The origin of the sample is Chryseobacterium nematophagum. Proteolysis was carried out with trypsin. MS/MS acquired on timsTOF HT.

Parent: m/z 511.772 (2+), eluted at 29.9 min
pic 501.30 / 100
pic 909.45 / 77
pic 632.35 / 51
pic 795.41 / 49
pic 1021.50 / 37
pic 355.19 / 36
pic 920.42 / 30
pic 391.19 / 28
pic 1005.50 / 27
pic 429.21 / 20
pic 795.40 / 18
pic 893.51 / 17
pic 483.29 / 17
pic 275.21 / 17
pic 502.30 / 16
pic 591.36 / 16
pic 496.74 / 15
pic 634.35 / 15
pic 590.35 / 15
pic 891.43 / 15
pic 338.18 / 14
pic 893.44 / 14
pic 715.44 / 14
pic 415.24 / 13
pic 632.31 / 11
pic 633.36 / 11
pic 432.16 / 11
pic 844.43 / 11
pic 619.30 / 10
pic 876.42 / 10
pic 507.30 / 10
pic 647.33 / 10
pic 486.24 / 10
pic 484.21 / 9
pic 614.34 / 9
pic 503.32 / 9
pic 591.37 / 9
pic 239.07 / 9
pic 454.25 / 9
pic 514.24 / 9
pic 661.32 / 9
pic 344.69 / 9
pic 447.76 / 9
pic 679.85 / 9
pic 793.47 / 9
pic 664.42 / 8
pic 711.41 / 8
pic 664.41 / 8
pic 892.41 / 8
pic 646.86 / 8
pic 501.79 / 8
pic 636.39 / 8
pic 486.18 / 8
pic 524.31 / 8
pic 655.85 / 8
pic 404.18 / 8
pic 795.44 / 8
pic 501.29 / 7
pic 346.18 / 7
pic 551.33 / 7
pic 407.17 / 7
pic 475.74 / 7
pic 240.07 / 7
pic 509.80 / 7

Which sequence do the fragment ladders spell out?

From precursor m/z 511.772 and charge 2+, the neutral mass comes to 1021.529 Da.

y ladder (C-terminus first), start = water + proton (19.018):
y2 275.21: +256.19 = possibly K + K
y4 501.30: +226.09 = a gap that may be E + P (this step gives no order)
y5 632.35: +131.05 = M
y6 795.41: +163.06 = Y
y7 909.45: +114.04 = N
From the final y ion to the whole peptide (MH+): 113.09 = L/I

Start at 1.007 (a proton) and follow the b series from the N-terminus:
b(n) 391.19: +390.18 = a gap, left open
b(n) 619.30: +228.11 = a gap that may be D + L/I, or E + V, or M + P (this step gives no order)
b(n) 876.42: +257.12 = a gap that may be A + W, or E + K, or E + Q (this step gives no order)
MH+ less water exceeds the last b ion by 128.11, corresponding to K

Given the precursor mass, the b ion at 619.30 and the y ion at 501.30 break bonds that are 97.06 apart: P
Given the precursor mass, the b ion at 619.30 and the y ion at 275.21 break bonds that are 129.03 apart: E
Given the precursor mass, the b ion at 876.42 and the y ion at 275.21 break bonds that are 128.09 apart: K

The matching peptide is INYMPEKK; 1021.527 Da is its calculated mass. The ladders do not distinguish L from I.

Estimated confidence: 99%
Peak identities:
275.21,y2
391.19,b3
483.29,y4-H2O
486.24,internal MPEK
501.30,y4
614.34,y5-H2O
619.30,b5
632.35,y5
795.41,y6
876.42,b7
891.43,y7-H2O
909.45,y7